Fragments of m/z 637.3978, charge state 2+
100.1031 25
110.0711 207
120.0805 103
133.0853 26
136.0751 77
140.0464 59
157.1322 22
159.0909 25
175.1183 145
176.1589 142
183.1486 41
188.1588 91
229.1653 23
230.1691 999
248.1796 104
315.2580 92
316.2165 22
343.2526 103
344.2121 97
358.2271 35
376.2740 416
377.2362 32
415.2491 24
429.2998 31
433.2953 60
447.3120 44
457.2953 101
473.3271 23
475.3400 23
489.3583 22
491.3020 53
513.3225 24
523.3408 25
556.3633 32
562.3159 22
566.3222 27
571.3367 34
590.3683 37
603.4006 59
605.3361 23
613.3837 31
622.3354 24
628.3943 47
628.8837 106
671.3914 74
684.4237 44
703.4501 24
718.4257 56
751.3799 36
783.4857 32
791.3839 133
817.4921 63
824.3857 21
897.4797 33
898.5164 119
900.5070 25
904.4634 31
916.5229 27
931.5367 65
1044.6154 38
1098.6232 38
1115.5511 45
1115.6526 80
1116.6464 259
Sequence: [TMT6plex]-INNLVDK[TMT6plex] (90%) / [TMT6plex]-NLVDNLK[TMT6plex] (5%)
The evidence is split between these peptides.
Chemical formula: C51[13C]8H102N12[15N]2O16
Intensity explained: 47%
Bonds covered: 6 of 6
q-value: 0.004
Observed mass: 1272.781 Da
Fragment annotation (first sequence):
| m/z | ion |
|---|---|
| 230.17 | whole tag |
| 376.27 | y1 |
| 898.52 | b6 |
| 628.88 | parent-NH3++ |
| 343.25 | b1 |
| 457.30 | b2 |
| 315.26 | a1 |
| 931.54 | y6 |
| 817.49 | y5 |
| 491.30 | y2 |
| 628.39 | parent-H2O++ |
| 684.42 | b4 |
| 590.37 | y3 |
| 571.34 | b3 |
| 783.49 | b5 |
| 429.30 | a2 |
| 703.45 | y4 |

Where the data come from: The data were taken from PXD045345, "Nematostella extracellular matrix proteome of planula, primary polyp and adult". Sample organism: Nematostella vectensis. Proteolytic enzyme: trypsin. Instrument for these spectra: Q Exactive.